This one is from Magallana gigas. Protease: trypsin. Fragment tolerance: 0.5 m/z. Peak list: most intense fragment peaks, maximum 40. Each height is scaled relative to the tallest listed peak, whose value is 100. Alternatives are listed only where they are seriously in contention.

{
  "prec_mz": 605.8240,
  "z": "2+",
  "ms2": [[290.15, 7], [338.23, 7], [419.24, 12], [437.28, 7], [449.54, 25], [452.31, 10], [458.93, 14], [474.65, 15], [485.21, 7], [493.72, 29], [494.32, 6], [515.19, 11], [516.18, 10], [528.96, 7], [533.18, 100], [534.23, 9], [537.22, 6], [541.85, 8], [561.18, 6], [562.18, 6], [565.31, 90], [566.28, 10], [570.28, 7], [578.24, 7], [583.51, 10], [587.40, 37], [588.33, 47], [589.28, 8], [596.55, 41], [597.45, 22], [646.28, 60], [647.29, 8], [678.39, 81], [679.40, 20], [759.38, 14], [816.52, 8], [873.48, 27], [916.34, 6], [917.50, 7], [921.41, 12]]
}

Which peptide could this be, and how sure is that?
#1 [Gln->pyro-Glu]-QIINLINEDR (0.99)

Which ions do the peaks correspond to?
290.15 -> y(2)+; 338.23 -> b(3)+; 419.24 -> y(3)+; 437.28 -> y(7)++; 452.31 -> b(4)+; 493.72 -> y(8)++; 515.19 -> y(4)-H2O+; 533.18 -> y(4)+; 534.23 -> y(4)+ 13C; 537.22 -> a(5)+; 565.31 -> b(5)+; 566.28 -> b(5)+ 13C; 596.55 -> precursor-H2O++; 646.28 -> y(5)+; 647.29 -> y(5)+ 13C; 678.39 -> b(6)+; 679.40 -> b(6)+ 13C; 759.38 -> y(6)+; 873.48 -> y(7)+; 921.41 -> b(8)+